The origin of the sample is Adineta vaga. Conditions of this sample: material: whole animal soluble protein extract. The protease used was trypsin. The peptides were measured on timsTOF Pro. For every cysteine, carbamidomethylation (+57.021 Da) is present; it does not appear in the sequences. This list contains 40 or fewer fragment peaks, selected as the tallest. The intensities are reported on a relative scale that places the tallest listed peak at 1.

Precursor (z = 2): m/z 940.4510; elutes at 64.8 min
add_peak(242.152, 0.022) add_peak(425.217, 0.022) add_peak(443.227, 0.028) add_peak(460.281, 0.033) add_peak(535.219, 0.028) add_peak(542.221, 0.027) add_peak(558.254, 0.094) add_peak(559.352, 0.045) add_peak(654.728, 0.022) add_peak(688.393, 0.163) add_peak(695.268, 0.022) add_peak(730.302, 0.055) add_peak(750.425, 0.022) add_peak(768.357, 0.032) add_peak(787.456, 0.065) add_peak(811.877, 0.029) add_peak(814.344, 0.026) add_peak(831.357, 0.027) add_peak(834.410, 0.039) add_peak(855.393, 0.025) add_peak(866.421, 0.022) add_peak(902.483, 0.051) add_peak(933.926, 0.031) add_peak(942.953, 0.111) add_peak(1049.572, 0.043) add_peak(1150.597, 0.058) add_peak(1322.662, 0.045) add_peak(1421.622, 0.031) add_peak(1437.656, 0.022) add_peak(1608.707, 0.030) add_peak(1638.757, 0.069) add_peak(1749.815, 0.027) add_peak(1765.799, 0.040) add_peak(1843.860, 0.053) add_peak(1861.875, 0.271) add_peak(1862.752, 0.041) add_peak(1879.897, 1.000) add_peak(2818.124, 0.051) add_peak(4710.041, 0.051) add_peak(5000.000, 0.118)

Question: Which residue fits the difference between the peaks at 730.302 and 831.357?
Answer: Gap of 101.055 observed, consistent with residue mass 101.048 for threonine (T).

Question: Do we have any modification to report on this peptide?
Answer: None to report.

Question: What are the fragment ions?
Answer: 460.281 [y4], 559.352 [y5 +V], 688.393 [y6 +E], 787.456 [y7 +V], 902.483 [y8 +D], 1049.572 [y9 +F], 1150.597 [y10 +T], 1322.662 [y12 +GD], 1437.656 [y13 +D], 1638.757 [y15 +SN], 242.152 [b2 +LQ], 443.227 [b4 +SN], 558.254 [b5 +D], 730.302 [b7 +GD], 831.357 [b8 +T], 1749.815 [y16-NH3], 425.217 [b4-H2O], 1879.897 [parent]

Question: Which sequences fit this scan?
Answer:
  LQSNDGDTFDVEVEIAK (prob. 99%)

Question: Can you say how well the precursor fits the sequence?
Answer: The calculated m/z equals 940.4496; accordingly, the error equals +1.5 ppm.

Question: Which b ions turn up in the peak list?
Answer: b2, b4, b5, b7 and b8.